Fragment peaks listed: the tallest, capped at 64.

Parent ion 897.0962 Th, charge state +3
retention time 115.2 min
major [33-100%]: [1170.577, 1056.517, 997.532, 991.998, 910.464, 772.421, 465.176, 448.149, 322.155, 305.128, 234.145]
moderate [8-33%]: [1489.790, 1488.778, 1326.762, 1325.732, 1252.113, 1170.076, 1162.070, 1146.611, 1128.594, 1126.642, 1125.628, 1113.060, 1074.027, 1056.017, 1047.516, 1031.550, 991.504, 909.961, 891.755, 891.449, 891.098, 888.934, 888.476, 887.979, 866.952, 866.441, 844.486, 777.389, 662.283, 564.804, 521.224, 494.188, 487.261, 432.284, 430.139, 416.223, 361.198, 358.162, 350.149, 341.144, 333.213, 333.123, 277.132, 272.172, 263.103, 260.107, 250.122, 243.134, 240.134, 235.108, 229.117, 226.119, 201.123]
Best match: WYDLEYSN(deam)EYSLKPQPQDVVSK - 75%; alternatively other - 25%
Labelled peaks:
m/z 201.12: SL internal
m/z 226.12: PQ internal
m/z 229.12: DL internal
m/z 234.15: y2
m/z 243.13: LE internal
m/z 322.16: a2
m/z 333.21: y3
m/z 341.14: PQD internal
m/z 350.15: b2
m/z 358.16: DLE internal
m/z 432.28: y4
m/z 465.18: b3
m/z 521.22: YDLE internal
m/z 772.42: y7
m/z 866.95: y15^2
m/z 891.10: parent-H2O^3
m/z 910.46: y16^2
m/z 992.00: y17^2
m/z 997.53: y9
m/z 1047.52: y18-H2O^2
m/z 1056.52: y18^2
m/z 1113.06: y19^2
m/z 1125.63: y10
m/z 1162.07: y20-NH3^2
m/z 1170.58: y20^2
m/z 1252.11: y21^2
m/z 1325.73: y12
m/z 1488.78: y13
m/z 1489.79: y13 M+1

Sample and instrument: Organisms in this study: Homo sapiens and Mus musculus. Digestion was done with trypsin. Spectra were acquired on Q Exactive.